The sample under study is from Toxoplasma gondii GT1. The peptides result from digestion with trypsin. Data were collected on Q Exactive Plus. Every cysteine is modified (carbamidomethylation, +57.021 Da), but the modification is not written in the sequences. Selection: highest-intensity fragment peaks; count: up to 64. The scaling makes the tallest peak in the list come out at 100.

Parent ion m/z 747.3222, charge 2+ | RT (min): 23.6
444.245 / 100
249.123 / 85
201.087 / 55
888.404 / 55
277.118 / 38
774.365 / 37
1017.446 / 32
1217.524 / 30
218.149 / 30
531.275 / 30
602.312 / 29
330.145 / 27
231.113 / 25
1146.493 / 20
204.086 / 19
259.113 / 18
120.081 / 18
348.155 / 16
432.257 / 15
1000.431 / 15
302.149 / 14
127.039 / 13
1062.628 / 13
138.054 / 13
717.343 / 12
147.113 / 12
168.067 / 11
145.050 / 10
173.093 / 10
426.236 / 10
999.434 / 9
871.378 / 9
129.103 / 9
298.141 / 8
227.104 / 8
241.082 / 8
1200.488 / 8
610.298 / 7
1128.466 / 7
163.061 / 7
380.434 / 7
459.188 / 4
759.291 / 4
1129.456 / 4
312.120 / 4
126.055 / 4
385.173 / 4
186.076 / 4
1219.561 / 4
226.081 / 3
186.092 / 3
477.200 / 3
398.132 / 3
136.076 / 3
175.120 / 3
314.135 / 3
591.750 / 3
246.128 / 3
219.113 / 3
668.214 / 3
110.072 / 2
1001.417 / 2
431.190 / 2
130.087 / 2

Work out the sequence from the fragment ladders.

Charge 2+ and m/z 747.3222 put the neutral mass of the precursor at 1492.630 Da.

Take water plus a proton (19.018) as the start and read the y series from the C-terminus:
y1 147.113: +128.095 = K
y2 218.149: +71.036 = A
y4 444.245: +226.096 = possibly E + P (order not shown)
y5 531.275: +87.030 = S
y6 602.312: +71.037 = A
y7 717.343: +115.031 = D
y8 774.365: +57.022 = G
y9 888.404: +114.039 = N
y10 1017.446: +129.042 = E
y11 1146.493: +129.047 = E
y12 1217.524: +71.031 = A
From the final y ion to the full peptide (MH+): 276.11 = possibly E + F (order not shown)

In the b series, reading runs from the N-terminus and begins at a proton (1.007):
b2 277.118: +276.111 = possibly E + F (order not shown)
b3 348.155: +71.037 = A
b4 477.200: +129.045 = E

From these steps alone: (276.111 Da)AEENGDAS(226.096 Da)AK.

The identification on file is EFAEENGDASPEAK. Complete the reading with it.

Gap 276.111 -> EF (276.111)
Gap 226.096 -> PE (226.095)
Whole peptide: calculated 1492.632 Da, measured 1492.630.

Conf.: near certain, 99%
Explained peaks:
y1: 147.113
y2: 218.149
y4: 444.245
y5: 531.275
y6: 602.312
y7: 717.343
y8: 774.365
y9: 888.404
y10: 1017.446
y11: 1146.493
y12: 1217.524
b2: 277.118
b3: 348.155
b4: 477.200
y1-H2O: 129.103
y1-NH3: 130.087
y4-H2O: 426.236
y9-NH3: 871.378
y10-H2O: 999.434
y10-NH3: 1000.431
y11-H2O: 1128.466
y12-NH3: 1200.488
b3-H2O: 330.145
b4-H2O: 459.188
b7-H2O: 759.291
b11-H2O: 1129.456
a2: 249.123
internal-AE-CO: 173.093
internal-AE: 201.087
internal-FA: 219.113
internal-PE: 227.104
internal-PEA: 298.141
internal-SPE: 314.135
internal-ASPE: 385.173
imm. F: 120.081